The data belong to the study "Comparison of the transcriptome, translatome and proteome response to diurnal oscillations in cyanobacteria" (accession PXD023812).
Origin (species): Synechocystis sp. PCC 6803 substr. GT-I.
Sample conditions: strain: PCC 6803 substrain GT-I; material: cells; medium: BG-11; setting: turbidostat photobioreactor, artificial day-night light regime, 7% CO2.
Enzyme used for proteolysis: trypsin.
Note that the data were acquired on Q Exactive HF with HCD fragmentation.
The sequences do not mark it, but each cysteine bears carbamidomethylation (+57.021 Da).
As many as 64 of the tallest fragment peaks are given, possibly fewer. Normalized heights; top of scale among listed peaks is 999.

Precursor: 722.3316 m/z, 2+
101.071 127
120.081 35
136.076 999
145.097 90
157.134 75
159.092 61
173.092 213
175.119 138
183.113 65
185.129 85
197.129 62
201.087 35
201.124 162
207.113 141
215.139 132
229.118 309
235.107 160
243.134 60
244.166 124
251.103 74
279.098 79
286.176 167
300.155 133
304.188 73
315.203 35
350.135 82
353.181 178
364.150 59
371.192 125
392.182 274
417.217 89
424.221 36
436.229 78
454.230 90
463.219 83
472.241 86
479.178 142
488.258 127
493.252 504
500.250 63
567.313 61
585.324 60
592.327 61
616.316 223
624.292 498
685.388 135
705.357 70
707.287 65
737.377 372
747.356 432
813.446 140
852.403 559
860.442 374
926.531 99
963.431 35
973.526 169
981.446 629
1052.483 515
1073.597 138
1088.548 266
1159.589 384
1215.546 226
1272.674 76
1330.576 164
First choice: LDYAEDLMGGGFR [very strong]
Chemical formula: C63H94N16O21S; Mass error: -0.9 ppm; Share of listed intensity explained: 56%; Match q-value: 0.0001; Protein match: Uncharacterized protein slr1565 (slr1565, P74596); Location: 77-89; Species: Synechocystis sp.; Measured neutral mass: 1442.649 Da; Order not fixed by the main ion series: G10-F12
Ion assignments:
101.071 127 ?
120.081 35 imm. F
136.076 999 imm. Y
145.097 90 ?
157.134 75 ?
159.092 61 ?
173.092 213 ?
175.119 138 y1
183.113 65 ?
185.129 85 ?
197.129 62 ?
201.087 35 internal AE
201.124 162 a2
207.113 141 internal YA-CO
215.139 132 ?
229.118 309 b2
235.107 160 internal YA
243.134 60 ?
244.166 124 ?
251.103 74 internal DY-CO
279.098 79 internal DY
286.176 167 ?
300.155 133 ?
304.188 73 ?
315.203 35 ?
350.135 82 internal DYA
353.181 178 ?
364.150 59 internal YAE
371.192 125 ?
392.182 274 b3
417.217 89 ?
424.221 36 ?
436.229 78 y4
454.230 90 ?
463.219 83 b4
472.241 86 ?
479.178 142 internal DYAE
488.258 127 ?
493.252 504 y5
500.250 63 ?
567.313 61 ?
585.324 60 ?
592.327 61 ?
616.316 223 ?
624.292 498 y6
685.388 135 ?
705.357 70 ?
707.287 65 b6
737.377 372 y7
747.356 432 ?
813.446 140 ?
852.403 559 y8
860.442 374 ?
926.531 99 ?
963.431 35 y9-H2O
973.526 169 ?
981.446 629 y9
1052.483 515 y10
1073.597 138 ?
1088.548 266 ?
1159.589 384 ?
1215.546 226 y11
1272.674 76 ?
1330.576 164 y12
Further peaks fit a co-eluting peptide: TAIADLLMQANQR (2+), giving 173.092: b2, 286.176: b3, 417.217: y3, 472.241: b5, 488.258: y4, 585.324: b6, 616.316: y5, 747.356: y6, 860.442: y7, 973.526: y8, 1088.548: y9, 1159.589: y10, 1272.674: y11